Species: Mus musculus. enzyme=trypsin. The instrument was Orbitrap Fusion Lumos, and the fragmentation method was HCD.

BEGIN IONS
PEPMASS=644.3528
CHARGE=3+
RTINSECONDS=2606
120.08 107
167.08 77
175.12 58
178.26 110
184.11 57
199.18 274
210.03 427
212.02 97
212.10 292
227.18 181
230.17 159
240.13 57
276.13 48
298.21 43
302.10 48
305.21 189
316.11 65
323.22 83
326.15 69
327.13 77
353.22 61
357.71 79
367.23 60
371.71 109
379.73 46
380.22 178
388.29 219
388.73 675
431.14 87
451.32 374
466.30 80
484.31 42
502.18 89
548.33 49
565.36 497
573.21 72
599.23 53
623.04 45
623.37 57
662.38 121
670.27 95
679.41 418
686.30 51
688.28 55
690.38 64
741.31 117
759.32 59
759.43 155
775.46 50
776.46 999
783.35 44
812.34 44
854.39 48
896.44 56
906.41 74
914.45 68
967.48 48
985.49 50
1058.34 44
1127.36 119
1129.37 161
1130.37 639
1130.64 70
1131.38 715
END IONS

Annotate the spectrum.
{"184.11": "internal PN-CO", "199.18": "a(2)", "212.10": "internal PN", "227.18": "b(2)", "298.21": "b(3)", "302.10": "internal ADD", "305.21": "cleaved tag", "316.11": "internal DEA", "326.15": "internal PNN", "367.23": "b(4)-H2O", "380.22": "y(4)-NH3^2", "388.73": "y(4)^2", "431.14": "internal ADDE", "451.32": "y(1)", "466.30": "b(5)-H2O", "484.31": "b(5)", "548.33": "y(2)-NH3", "565.36": "y(2)", "662.38": "y(3)-NH3", "679.41": "y(3)", "759.43": "y(4)-NH3", "776.46": "y(4)", "896.44": "b(9)-H2O", "914.45": "b(9)", "967.48": "b(10)-H2O", "985.49": "b(10)"}

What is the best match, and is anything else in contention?
LIASVADDEAAVPNNK(tmtpro), probability 0.99

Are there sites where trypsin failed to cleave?
Missed cleavages: none.

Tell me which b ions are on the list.
b2, b3, b5, b9 and b10.

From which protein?
L-lactate dehydrogenase B chain (Ldhb, P16125), residues 8 to 23.